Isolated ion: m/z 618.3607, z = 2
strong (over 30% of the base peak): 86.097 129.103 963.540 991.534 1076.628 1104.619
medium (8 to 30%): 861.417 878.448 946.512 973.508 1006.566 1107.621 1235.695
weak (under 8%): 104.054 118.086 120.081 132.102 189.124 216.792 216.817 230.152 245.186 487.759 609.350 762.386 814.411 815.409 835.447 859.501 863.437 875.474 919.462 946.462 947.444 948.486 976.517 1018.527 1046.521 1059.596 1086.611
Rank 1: KTFGRSSNLIL - secure, 99%
Modifications: none | Monoisotopic mass: 1234.7034 Da | Precursor error: +2.8 ppm | Explained intensity: 75% | Cleavages seen: 6 of 10 | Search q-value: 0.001 | Residues whose order the peaks leave open: G4-N8
Labelled peaks:
86.097 → immonium L/I
120.081 → immonium F
132.102 → y1
230.152 → b2
245.186 → y2
487.759 → b9-NH3^2
609.350 → precursor-H2O^2
859.501 → y8
861.417 → b8-NH3
878.448 → b8
963.540 → a9
991.534 → b9
1006.566 → y9
1076.628 → a10
1086.611 → b10-H2O
1104.619 → b10
1107.621 → y10

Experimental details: Species sampled: Homo sapiens. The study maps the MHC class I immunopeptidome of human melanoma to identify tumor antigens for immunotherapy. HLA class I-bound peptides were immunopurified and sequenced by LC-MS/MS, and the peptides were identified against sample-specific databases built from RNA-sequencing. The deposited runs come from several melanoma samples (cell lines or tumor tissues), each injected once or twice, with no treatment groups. Recorded for this sample: extract: MHC class I immunoprecipitated peptides. Peptides analyzed as is, no protease digest. Instrument: orbitrap.